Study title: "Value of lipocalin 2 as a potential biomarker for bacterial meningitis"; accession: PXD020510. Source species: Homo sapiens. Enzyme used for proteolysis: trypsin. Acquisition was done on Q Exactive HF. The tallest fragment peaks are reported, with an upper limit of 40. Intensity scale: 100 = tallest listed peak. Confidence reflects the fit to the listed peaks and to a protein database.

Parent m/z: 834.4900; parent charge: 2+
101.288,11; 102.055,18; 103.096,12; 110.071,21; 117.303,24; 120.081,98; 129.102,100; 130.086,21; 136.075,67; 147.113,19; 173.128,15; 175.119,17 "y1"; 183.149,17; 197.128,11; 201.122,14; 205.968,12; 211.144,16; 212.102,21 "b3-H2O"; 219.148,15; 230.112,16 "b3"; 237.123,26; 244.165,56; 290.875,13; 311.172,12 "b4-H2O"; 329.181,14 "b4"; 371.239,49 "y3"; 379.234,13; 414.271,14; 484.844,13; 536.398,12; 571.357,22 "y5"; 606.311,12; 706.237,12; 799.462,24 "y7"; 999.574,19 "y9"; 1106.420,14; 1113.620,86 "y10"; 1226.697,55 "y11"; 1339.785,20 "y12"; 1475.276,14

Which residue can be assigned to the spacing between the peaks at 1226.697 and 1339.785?
They sit 113.088 apart, and that matches leucine or isoleucine (L/I) (residue mass 113.084).

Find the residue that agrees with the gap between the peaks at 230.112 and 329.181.
Spacing 99.069 -> valine (V), residue mass 99.068.

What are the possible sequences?
AGTVLLNSLLDTVPVR
Posterior probability: 0.99

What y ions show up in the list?
y1, y3, y5, y7, y9, y10, y11 and y12.

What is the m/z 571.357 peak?
The identity of the m/z 571.357 peak is y5: the last 5 residues (TVPVR), charge 1+.

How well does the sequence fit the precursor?
Calc. m/z 834.4882, error +2.2 ppm.

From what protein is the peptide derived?
Phospholipid transfer protein (PLTP, P55058), residues 191 to 206.